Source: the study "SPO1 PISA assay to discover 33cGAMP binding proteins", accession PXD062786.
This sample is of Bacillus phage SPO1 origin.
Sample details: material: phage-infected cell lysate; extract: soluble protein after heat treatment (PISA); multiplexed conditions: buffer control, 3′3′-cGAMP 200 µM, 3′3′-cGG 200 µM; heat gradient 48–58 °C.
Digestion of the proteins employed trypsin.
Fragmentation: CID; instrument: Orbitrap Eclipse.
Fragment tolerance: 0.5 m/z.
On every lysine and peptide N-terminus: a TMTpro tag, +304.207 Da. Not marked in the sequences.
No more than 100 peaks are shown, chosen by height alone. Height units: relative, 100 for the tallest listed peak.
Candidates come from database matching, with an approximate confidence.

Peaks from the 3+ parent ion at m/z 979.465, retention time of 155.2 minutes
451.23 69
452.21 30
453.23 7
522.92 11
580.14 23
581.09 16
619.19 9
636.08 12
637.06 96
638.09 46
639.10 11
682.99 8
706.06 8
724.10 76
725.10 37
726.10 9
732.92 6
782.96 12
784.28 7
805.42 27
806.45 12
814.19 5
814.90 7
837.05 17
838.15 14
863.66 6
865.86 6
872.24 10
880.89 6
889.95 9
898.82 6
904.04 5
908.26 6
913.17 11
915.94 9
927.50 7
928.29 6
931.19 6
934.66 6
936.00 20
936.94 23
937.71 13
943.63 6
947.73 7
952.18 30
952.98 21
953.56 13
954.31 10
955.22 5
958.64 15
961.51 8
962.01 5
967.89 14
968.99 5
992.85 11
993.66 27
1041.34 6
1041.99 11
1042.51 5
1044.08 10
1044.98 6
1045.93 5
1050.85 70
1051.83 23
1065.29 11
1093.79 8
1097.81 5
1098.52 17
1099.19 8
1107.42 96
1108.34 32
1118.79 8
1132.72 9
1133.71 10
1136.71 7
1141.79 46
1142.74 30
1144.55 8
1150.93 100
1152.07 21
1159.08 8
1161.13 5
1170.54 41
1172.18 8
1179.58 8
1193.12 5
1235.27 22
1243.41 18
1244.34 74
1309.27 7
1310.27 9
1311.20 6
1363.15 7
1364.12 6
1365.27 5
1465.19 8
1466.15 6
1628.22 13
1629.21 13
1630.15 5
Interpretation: FALM[Dioxidation]NMDGM[Oxidation]TYDELDLSGEK (tentative); else FALM[Dioxidation]NM[Oxidation]DGMTYDELDLSGEK (speculative); else FALMNM[Dioxidation]DGM[Oxidation]TYDELDLSGEK (speculative)
Neutral mass: 2935.373 Da
Assignments, assuming the first: {"451.23": "y_1", "580.14": "y_2", "636.08": "b_3", "637.06": "y_3", "638.09": "y_3 M+1", "724.10": "y_4", "725.10": "y_4 M+1", "732.92": "b_10++", "814.19": "b_11++", "913.17": "b_5", "952.18": "y_6", "952.98": "y_6 M+1", "992.85": "b_14++", "1041.34": "b_15-H2O++", "1050.85": "b_15++", "1065.29": "y_7", "1097.81": "b_16-H2O++", "1107.42": "b_16++", "1150.93": "y_17++", "1243.41": "b_19++ or y_19++"}